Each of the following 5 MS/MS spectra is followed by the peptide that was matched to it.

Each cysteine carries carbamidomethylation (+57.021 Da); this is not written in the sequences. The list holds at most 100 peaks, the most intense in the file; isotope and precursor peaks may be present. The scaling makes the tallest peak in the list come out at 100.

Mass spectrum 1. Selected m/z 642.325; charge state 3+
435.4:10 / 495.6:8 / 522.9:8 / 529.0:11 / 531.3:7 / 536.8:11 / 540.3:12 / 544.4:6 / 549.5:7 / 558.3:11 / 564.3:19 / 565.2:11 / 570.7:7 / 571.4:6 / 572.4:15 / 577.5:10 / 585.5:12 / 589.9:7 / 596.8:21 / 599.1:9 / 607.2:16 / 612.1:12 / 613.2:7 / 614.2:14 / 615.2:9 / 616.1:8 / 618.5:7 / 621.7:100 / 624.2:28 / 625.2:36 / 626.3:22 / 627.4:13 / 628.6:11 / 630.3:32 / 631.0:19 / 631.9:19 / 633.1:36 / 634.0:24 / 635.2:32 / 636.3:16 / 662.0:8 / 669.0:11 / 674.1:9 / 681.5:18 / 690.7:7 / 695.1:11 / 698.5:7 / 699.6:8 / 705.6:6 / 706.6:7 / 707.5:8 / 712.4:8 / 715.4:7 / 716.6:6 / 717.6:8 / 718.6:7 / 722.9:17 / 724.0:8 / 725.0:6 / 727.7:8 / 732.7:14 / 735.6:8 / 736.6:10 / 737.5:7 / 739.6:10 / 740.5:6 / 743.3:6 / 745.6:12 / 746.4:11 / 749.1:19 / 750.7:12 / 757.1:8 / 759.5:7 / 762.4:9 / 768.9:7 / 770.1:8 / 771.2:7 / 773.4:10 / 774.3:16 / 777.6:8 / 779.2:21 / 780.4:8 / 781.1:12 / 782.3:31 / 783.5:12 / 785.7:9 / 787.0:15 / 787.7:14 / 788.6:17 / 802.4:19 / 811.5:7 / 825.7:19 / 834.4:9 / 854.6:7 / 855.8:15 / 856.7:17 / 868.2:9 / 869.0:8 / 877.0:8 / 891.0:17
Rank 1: VDDVTDKLADAFAELFR, probability 99%
Calculated mass: 1923.9578 Da | Bond coverage: 7 of 16 | Neutral mass: 1923.953 Da
Interpreted peaks: y5+ = 635.2; y6+ = 782.3; b15++ = 802.4; y4+ = 564.3; b13++ = 681.5; y5+ isotope = 636.3; y15++ = 855.8; b11++ = 572.4; y6+ isotope = 783.5; b10++ = 536.8; b7+ = 773.4

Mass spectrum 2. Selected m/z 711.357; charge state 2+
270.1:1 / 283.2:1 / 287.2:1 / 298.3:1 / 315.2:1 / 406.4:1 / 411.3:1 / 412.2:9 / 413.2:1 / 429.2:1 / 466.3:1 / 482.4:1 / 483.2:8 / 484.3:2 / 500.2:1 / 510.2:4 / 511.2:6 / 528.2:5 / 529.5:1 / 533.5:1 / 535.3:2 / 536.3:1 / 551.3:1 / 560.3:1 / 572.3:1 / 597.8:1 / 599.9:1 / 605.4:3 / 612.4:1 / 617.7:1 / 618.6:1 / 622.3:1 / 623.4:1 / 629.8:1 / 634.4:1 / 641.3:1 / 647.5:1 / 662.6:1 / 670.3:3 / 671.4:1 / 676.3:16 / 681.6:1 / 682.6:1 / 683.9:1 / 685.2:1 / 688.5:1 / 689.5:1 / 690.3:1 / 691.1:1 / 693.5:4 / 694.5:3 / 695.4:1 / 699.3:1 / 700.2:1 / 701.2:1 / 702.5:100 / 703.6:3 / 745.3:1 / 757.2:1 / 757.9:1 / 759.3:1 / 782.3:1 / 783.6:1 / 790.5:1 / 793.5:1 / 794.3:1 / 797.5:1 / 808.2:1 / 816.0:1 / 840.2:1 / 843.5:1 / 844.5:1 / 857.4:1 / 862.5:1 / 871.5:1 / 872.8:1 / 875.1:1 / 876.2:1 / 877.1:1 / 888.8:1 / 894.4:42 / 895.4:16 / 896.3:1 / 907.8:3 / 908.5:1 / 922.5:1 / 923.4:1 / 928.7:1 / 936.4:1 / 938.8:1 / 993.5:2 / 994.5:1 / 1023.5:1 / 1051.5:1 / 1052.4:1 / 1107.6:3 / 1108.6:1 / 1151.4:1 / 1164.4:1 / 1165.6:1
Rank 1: QWNVPYVETSAK, probability 90%
Calculated mass: 1420.6987 Da | Bond coverage: 2 of 11 | Neutral mass: 1420.699 Da
Interpreted peaks: precursor-H2O++ = 702.5; y8+ = 894.4; y8+ isotope = 895.4; b3-NH3+ = 412.2; b4-NH3+ = 511.2; b4+ = 528.2; b4-H2O+ = 510.2; y10+ = 1107.6; b3-NH3+ isotope = 413.2; y10+ isotope = 1108.6

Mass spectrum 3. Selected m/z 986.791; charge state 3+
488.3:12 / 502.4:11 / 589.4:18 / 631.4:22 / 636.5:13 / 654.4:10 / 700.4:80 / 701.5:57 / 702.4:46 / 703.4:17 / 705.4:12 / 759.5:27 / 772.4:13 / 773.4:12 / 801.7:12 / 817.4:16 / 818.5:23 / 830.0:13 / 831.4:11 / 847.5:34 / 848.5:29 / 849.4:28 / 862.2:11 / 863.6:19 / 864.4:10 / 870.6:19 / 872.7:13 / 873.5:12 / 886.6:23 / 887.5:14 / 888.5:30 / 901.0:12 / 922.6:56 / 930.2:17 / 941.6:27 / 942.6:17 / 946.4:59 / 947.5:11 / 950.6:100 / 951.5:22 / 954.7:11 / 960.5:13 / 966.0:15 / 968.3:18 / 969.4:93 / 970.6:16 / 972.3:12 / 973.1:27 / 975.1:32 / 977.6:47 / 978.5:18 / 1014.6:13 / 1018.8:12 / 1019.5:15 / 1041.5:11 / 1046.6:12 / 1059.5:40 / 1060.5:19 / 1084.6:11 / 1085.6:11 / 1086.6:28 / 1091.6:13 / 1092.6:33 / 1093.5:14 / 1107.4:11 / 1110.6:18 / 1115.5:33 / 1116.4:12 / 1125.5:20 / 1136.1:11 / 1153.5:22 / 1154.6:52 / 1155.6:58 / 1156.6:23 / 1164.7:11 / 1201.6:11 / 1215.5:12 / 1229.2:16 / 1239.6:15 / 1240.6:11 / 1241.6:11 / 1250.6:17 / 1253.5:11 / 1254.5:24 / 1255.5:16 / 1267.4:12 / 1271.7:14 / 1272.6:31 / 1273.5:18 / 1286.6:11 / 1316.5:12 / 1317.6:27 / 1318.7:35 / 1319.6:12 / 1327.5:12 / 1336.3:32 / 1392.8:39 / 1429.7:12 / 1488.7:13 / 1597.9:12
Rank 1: QIPSPSEQM(ox)TPDTEENVIDEAEDVIR, probability 99%
Calculated mass: 2957.3448 Da | Bond coverage: 15 of 25 | Neutral mass: 2957.351 Da
Interpreted peaks: b17++ = 950.6; y8+ = 946.4; b21-H2O++ = 1155.6; y16++ = 922.6; y9+ = 1059.5; b25++ = 1392.8; b10+ = 1115.5; b24++ = 1336.3; y11+ = 1272.6; y17++ = 973.1; y5+ = 631.4; y9+ isotope = 1060.5; y11+ isotope = 1273.5; y19++ = 1110.6; b22++ = 1229.2; b10+ isotope = 1116.4; y18++ = 1046.6; b12+ = 1327.5; b16++ = 901.0; b23++ = 1286.6; b21++ = 1164.7; y9-H2O+ = 1041.5; y7+ = 831.4; y8+ isotope = 947.5

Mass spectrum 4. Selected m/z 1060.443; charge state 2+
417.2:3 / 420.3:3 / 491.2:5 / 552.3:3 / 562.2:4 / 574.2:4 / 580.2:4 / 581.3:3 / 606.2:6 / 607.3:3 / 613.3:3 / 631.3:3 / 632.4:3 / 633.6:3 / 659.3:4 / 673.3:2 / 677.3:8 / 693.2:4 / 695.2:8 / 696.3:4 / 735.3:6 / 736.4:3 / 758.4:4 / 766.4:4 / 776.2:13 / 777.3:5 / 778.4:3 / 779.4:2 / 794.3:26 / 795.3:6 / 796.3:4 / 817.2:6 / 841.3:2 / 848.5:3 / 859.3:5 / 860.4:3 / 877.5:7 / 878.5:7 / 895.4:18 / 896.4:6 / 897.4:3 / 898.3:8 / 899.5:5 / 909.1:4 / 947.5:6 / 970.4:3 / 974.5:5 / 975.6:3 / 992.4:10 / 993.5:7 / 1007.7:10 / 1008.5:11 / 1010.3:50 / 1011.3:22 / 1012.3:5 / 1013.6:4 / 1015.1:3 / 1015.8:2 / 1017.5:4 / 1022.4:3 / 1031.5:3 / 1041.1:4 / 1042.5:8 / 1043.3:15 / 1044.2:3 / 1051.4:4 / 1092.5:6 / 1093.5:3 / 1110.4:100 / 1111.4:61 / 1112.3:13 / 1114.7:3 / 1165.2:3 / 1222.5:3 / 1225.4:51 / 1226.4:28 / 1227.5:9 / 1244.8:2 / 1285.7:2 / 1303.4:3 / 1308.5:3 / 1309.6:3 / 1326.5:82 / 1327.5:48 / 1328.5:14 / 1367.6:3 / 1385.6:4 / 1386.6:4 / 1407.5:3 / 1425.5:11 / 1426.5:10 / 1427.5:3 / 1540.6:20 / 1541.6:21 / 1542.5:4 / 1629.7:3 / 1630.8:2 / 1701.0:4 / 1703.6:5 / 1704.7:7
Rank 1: TSDLYDVTDPDYEDADGTK, probability 99%
Calculated mass: 2118.8753 Da | Bond coverage: 11 of 18 | Neutral mass: 2118.871 Da
Interpreted peaks: y10+ = 1110.4; y12+ = 1326.5; y10+ isotope = 1111.4; y11+ = 1225.4; b9+ = 1010.3; y12+ isotope = 1327.5; y11+ isotope = 1226.4; b7+ = 794.3; b9+ isotope = 1011.3; y14+ isotope = 1541.6; y14+ = 1540.6; b8+ = 895.4; b7-H2O+ = 776.2; y13+ = 1425.5; b9-H2O+ = 992.4; y13+ isotope = 1426.5; b6+ = 695.2; b6-H2O+ = 677.3; y8+ = 898.3; b9-H2O+ isotope = 993.5; y15+ isotope = 1704.7; y6+ = 606.2; b8+ isotope = 896.4; b7+ isotope = 795.3; y7+ = 735.3; y15+ = 1703.6; y5+ = 491.2; b7-H2O+ isotope = 777.3; precursor-H2O++ = 1051.4; b6+ isotope = 696.3; b5-H2O+ = 562.2; b12+ = 1385.6; b5+ = 580.2; b12+ isotope = 1386.6; b11+ = 1222.5; y13-H2O+ = 1407.5; y4+ = 420.3; y7+ isotope = 736.4; y6+ isotope = 607.3; b4+ = 417.2; y12-H2O+ = 1308.5; y12-H2O+ isotope = 1309.6

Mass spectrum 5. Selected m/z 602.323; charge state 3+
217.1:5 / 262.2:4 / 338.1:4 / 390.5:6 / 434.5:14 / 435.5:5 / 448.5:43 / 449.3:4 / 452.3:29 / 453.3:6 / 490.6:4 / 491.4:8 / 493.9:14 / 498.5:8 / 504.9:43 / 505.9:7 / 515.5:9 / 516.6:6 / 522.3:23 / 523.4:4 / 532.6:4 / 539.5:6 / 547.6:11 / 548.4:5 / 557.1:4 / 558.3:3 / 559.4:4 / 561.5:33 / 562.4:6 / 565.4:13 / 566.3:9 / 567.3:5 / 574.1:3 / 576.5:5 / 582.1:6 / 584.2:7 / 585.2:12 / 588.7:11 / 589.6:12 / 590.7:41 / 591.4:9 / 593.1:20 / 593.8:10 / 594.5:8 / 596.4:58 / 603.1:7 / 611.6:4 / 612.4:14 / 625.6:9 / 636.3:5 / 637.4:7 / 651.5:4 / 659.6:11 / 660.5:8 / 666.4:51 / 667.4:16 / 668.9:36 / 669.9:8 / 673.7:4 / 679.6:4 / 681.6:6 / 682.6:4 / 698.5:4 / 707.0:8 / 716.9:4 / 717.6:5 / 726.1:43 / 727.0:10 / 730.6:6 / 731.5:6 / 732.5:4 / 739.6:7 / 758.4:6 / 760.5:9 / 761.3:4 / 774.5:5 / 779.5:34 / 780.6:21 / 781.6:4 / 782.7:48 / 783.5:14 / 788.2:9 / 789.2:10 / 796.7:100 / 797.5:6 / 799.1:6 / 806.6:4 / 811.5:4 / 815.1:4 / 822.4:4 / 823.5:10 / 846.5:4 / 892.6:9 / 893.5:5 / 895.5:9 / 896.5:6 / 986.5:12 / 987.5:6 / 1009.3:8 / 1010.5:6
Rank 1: QLLNCFHIITLYNR, probability 99%
Calculated mass: 1803.9454 Da | Bond coverage: 10 of 13 | Neutral mass: 1803.947 Da
Interpreted peaks: precursor-H2O+++ = 596.4; y5+ = 666.4; y12++ = 782.7; b8-H2O++ = 504.9; y11++ = 726.1; b7-H2O++ = 448.5; y10++ = 668.9; y6+ = 779.5; b9-H2O++ = 561.5; y3+ = 452.3; y12+++ = 522.3; y6+ isotope = 780.6; y5+ isotope = 667.4; y4+ = 565.4; y9++ = 588.7; b7-H2O+ = 895.5; y8++ = 515.5; y7+ = 892.6; b7-H2O+ isotope = 896.5; y3+ isotope = 453.3; y7+ isotope = 893.5

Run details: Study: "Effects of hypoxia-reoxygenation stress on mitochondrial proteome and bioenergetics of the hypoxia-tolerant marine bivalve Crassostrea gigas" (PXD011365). organism=Magallana gigas. For digestion, trypsin was used. Expect fragment mass errors of up to 0.5 m/z.